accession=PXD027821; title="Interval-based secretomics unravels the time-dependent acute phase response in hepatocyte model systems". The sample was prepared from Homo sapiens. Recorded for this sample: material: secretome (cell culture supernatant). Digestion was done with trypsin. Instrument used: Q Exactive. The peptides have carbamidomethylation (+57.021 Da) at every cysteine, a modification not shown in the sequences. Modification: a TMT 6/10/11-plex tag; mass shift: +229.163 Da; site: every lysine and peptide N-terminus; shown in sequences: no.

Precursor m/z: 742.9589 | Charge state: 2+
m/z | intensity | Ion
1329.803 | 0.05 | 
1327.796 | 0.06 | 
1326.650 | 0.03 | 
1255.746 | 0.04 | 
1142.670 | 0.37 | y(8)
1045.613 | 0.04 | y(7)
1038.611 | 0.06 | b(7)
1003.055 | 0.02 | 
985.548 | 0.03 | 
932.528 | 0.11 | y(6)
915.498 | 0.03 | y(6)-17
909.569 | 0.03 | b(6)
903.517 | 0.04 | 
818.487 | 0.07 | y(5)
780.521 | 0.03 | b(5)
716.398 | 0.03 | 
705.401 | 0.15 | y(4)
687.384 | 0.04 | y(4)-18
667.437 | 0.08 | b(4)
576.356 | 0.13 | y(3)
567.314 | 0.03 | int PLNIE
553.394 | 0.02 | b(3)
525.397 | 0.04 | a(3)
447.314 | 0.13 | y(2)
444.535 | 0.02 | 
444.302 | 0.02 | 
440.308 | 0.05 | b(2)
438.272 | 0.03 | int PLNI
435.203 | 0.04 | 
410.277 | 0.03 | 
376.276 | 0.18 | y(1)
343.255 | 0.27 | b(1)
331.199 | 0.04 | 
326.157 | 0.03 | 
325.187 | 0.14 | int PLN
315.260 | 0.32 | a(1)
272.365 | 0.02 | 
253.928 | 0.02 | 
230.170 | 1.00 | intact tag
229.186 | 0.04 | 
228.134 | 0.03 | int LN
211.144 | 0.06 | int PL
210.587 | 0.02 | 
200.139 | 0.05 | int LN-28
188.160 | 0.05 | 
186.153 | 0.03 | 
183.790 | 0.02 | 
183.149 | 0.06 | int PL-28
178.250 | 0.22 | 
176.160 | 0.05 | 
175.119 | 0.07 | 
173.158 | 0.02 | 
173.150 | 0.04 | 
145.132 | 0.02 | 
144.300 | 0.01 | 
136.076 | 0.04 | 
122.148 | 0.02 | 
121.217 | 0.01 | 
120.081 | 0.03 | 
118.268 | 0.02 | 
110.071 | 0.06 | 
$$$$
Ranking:
1. LPLNIEEAK [confident, 99%]
PTMs: only the fixed ones; Formula: C62[13C]8H119N13[15N]2O19; Precursor error: +1.1 ppm; Matched intensity: 73%; Backbone bonds with an ion: 8 of 8; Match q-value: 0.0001; Protein: Apoptotic protease-activating factor 1 (APAF1, O14727); Species: Homo sapiens; Observed mass: 1483.903 Da; Residues the ladder does not order: none